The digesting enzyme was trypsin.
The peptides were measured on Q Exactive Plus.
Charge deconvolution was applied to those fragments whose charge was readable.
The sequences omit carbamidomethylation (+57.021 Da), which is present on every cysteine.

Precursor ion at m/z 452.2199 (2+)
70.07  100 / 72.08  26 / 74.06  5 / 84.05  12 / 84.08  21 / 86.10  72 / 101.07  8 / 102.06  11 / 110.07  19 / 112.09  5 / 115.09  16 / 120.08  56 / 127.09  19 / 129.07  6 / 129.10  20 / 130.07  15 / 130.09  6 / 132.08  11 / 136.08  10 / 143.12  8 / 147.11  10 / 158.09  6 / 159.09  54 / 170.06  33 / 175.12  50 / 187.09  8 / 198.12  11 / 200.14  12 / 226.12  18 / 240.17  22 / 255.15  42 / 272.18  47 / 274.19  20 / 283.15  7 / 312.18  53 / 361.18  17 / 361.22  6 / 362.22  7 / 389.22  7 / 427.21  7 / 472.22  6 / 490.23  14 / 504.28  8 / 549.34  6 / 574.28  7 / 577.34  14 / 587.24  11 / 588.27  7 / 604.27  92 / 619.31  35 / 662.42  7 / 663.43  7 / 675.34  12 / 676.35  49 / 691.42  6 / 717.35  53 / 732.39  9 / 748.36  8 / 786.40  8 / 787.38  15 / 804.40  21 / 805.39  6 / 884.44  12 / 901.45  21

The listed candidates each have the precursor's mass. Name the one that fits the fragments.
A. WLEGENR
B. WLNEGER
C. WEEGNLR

Answer: B

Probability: 99%
Ions assigned:
84.05  imm. E-H2O
86.10  imm. L/I
102.06  imm. E
112.09  imm. R-NH3
158.09  y1-NH3
159.09  imm. W
175.12  y1
272.18  a2
361.18  y3
472.22  y4-H2O
490.23  y4
587.24  y5-NH3
604.27  y5
717.35  y6